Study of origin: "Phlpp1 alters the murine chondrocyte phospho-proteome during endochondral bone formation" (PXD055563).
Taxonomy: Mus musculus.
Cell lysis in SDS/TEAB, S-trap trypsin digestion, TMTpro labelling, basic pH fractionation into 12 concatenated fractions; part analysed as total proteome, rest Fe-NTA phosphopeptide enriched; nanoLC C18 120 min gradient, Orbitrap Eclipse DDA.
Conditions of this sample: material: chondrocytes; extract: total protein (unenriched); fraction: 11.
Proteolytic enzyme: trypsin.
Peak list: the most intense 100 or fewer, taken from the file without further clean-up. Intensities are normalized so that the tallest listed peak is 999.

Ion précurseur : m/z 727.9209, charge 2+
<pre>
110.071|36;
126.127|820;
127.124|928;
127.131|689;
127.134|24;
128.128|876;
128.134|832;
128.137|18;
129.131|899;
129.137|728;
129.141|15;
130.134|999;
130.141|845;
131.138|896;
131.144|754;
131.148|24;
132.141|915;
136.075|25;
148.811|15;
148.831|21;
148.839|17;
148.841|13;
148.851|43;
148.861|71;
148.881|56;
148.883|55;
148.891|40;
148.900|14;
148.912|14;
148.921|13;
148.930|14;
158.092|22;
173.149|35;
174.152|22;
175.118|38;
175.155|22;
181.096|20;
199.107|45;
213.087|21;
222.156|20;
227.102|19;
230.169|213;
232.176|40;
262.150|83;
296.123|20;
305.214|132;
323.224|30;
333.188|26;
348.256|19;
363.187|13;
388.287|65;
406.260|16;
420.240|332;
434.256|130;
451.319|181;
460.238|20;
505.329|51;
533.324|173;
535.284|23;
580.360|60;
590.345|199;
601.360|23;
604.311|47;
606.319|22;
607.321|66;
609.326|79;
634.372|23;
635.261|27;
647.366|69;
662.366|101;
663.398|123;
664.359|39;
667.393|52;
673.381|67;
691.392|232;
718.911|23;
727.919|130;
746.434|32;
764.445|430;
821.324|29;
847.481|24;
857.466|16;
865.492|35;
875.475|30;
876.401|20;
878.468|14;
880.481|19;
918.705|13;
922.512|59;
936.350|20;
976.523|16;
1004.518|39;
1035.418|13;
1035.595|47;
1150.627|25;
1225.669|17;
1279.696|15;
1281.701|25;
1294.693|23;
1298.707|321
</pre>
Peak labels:
ion	m/z
reporter ion	130.13
reporter ion	127.12
reporter ion	132.14
reporter ion	129.13
reporter ion	131.14
reporter ion	128.13
reporter ion	130.14
reporter ion	128.13
reporter ion	126.13
reporter ion	131.14
reporter ion	129.14
reporter ion	127.13
y4	764.45
b1	420.24
b4	691.39
b3	590.35
y1	451.32
b2	533.32
whole tag	305.21
parent++	727.92
a4	663.40
b4-H2O	673.38
y2	580.36
y6	922.51
y3	667.39
a2	505.33
y7	1035.60
TP internal	199.11
b7	1004.52
y5	865.49
y4-H2O	746.43
b6	875.48
y5-H2O	847.48
reporter ion	127.13
reporter ion	131.15
parent-H2O++	718.91
TP-H2O internal	181.10
reporter ion	128.14
b6-H2O	857.47
a7	976.52
reporter ion	129.14
Proposed sequence: (+304.21)-DLGTPSEK(+304.21) (prob. 0.99)
Error: -0.1 ppm
Explained intensity: 84%
Source protein: Cyclin-dependent kinase 11B (Cdk11b, P24788)
Order not shown by the fragments: none